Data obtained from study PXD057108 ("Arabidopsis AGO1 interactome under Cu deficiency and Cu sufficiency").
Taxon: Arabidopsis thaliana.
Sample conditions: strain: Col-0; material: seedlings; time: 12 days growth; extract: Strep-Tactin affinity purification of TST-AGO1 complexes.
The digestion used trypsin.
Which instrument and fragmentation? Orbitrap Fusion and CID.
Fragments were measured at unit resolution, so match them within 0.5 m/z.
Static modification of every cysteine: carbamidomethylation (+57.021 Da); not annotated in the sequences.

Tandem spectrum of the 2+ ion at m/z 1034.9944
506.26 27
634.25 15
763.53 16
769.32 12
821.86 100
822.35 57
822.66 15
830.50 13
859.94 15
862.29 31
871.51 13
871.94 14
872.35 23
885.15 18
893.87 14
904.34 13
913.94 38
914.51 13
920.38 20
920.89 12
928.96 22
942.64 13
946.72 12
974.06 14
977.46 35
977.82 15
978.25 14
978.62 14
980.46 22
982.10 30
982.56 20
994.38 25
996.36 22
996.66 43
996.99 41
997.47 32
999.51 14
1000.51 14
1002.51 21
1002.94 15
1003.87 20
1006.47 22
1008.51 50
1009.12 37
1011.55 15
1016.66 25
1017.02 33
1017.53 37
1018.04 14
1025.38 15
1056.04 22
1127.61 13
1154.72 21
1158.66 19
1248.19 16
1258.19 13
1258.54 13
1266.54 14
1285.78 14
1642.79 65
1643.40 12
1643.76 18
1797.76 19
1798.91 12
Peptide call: LVDVPEMNYTSADQPHPR
Probability: 0.99
Other possibilities: none
PTMs: none | Chemical formula: C89H137N25O30S | Theoretical neutral mass: 2067.9684 Da | Matched intensity: 23% | Cleavages seen: 7 of 17 | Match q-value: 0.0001 | Precursor neutral mass: 2067.974 Da | Stretches of unproven order: L1-V2, P5-M7, N8-Y9, T10-D13, Q14-H16, P17-R18
Peak annotations:
y5: 634.25
y9: 1008.51
y11: 1285.78
y14: 1642.79
y14^2+: 821.86
y15^2+: 871.51
y16^2+: 928.96
b16: 1797.76
y4 or b5-H2O: 506.26
b16 isotope: 1798.91